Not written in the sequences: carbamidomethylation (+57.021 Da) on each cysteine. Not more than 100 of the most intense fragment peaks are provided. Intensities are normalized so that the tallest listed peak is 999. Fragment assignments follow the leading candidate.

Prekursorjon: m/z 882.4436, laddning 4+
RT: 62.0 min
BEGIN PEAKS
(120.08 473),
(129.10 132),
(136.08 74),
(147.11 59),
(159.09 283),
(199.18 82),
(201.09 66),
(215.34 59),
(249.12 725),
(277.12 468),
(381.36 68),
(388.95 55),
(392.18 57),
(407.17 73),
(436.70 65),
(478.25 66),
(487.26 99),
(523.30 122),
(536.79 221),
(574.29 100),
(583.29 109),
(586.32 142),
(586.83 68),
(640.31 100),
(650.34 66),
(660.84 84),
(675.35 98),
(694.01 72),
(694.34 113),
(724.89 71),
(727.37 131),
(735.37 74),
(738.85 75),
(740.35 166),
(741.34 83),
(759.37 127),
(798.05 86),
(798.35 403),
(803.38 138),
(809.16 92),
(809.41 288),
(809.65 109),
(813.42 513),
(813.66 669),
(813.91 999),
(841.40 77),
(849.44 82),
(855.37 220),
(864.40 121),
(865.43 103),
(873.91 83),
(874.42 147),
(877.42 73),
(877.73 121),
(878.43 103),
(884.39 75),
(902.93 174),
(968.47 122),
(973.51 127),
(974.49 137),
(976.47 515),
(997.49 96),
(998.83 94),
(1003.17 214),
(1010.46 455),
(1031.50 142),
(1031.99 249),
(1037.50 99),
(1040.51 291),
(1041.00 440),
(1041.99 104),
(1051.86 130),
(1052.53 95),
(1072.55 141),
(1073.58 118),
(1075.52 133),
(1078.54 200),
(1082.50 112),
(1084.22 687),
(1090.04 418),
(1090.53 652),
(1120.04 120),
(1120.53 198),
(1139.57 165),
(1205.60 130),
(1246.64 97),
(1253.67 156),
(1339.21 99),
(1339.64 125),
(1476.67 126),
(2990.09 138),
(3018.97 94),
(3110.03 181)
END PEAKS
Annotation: 147.11 [y1], 523.30 [y5], 740.35 [y7], 855.37 [y8], 968.47 [y9], 1082.50 [y10], 1476.67 [y13], 902.93 [y16^2+], 976.47 [y17^2+], 1040.51 [y18^2+], 694.01 [y18^3+], 1090.04 [y19^2+], 1139.57 [y20^2+], 1246.64 [y22^2+], 1051.86 [y28^3+], 1084.22 [y29^3+], 813.42 [y29^4+], 277.12 [b2], 129.10 [y1-18], 1031.50 [y18-18^2+], 1031.99 [y18-17^2+], 249.12 [a2], 120.08 [immonium F], 136.08 [immonium Y], 694.34 [y18^3+ isotope], 813.66 [y29^4+ isotope], 813.91 [y29^4+ 2nd isotope]
Hits:
  FEPFSNKGQTLVVQFTVKHEQNIDCGGGYVK (0.99)
Mods: only the fixed ones | Monoisotopic mass: 3525.7351 Da | Error: +2.9 ppm | Share of listed intensity explained: 47% | Taxon: Mus musculus | Neutral mass: 3525.745 Da | Stretches of unproven order: F1-E2, F4-Q9, T10-L11, T16-K18, H19-Q21, C25-G26, G27-V30

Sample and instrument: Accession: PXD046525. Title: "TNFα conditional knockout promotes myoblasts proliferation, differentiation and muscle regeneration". The sample material stems from Mus musculus. Proteolysis was carried out with trypsin. Instrument used: Orbitrap Exploris 480. Fragmentation used: HCD.